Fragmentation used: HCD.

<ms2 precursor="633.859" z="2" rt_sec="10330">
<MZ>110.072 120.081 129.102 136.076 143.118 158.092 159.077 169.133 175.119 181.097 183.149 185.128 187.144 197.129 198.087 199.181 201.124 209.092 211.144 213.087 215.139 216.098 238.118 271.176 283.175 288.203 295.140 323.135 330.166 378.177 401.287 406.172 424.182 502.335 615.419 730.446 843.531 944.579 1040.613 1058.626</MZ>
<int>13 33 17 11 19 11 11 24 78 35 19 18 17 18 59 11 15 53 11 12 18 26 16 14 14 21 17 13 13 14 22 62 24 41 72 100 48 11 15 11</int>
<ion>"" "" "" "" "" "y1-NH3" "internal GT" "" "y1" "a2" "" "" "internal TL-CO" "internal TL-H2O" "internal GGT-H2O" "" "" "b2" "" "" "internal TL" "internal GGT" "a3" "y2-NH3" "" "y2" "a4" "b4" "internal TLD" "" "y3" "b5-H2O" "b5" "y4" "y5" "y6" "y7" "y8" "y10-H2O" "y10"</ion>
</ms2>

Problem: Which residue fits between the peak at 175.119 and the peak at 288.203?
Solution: It works out to 113.084, which fits leucine or isoleucine (L/I) (residue mass 113.084).

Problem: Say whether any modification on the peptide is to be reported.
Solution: Yes, the peptide carries cyclisation to pyroglutamate on the N-terminus.

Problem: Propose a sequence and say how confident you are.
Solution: (-17.03)-QPGGTLDLTLIR, 99%